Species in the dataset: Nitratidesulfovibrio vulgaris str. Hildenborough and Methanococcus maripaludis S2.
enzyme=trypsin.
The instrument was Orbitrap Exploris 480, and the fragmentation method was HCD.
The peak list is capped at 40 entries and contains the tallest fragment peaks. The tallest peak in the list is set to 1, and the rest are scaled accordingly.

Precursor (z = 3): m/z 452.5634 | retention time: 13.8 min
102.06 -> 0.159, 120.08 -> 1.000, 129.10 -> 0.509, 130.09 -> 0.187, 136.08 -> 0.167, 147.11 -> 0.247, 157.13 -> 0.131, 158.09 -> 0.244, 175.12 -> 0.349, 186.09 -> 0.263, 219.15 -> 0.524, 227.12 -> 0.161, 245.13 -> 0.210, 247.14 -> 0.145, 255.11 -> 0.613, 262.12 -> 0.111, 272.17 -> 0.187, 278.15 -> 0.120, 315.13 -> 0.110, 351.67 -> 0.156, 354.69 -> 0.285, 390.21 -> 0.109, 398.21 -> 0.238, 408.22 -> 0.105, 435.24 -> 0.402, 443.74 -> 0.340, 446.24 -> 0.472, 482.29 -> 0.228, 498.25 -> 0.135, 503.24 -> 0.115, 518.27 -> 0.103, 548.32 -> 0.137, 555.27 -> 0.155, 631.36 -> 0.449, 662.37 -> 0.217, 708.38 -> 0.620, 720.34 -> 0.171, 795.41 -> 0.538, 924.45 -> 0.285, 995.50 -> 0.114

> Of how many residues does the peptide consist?
Its length is 12 residues.

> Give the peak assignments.
- y1, 175.12
- y4, 482.29
- y6, 708.38
- y6++, 354.69
- y7, 795.41
- y7++, 398.21
- y8, 924.45
- y9, 995.50
- y9++, 498.25
- y10++, 555.27
- b2, 247.14
- y1-NH3, 158.09
- a2, 219.15
- NA internal, 186.09
- FN internal, 262.12
- NAE internal, 315.13
- E immonium, 102.06
- F immonium, 120.08

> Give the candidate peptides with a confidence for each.
VFNAESPEHAVR
How sure: 0.99
Also possible: -